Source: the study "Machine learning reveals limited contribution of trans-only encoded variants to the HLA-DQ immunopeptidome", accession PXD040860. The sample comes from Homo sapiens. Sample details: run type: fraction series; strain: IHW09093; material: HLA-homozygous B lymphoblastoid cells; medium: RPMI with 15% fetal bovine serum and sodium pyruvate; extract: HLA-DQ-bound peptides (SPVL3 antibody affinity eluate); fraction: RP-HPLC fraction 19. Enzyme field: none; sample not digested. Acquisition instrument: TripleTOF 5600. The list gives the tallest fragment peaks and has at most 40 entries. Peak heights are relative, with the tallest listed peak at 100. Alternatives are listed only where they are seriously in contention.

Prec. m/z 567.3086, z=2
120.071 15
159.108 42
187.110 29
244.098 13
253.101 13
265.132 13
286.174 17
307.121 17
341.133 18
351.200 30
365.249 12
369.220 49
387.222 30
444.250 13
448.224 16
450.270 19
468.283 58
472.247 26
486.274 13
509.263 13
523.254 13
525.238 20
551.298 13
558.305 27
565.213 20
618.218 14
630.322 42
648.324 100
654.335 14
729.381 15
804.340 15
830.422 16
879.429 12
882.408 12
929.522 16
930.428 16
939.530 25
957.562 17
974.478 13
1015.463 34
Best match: SVVTVPSSSLGT
Conf.: highly likely
Close rivals: none close
Modifications: none
Mass error: +4.5 ppm
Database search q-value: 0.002
Residues whose order the peaks leave open: S1-V2, P6-L10, G11-T12
Annotated peaks: 159.108 -> a2, 187.110 -> b2, 286.174 -> b3, 369.220 -> b4-H2O, 387.222 -> b4, 468.283 -> b5-H2O, 472.247 -> PSSSL internal, 486.274 -> b5, 558.305 -> precursor-H2O^2, 630.322 -> y7-H2O, 648.324 -> y7, 729.381 -> y8-H2O, 830.422 -> y9-H2O, 929.522 -> y10-H2O, 939.530 -> b10-H2O, 957.562 -> b10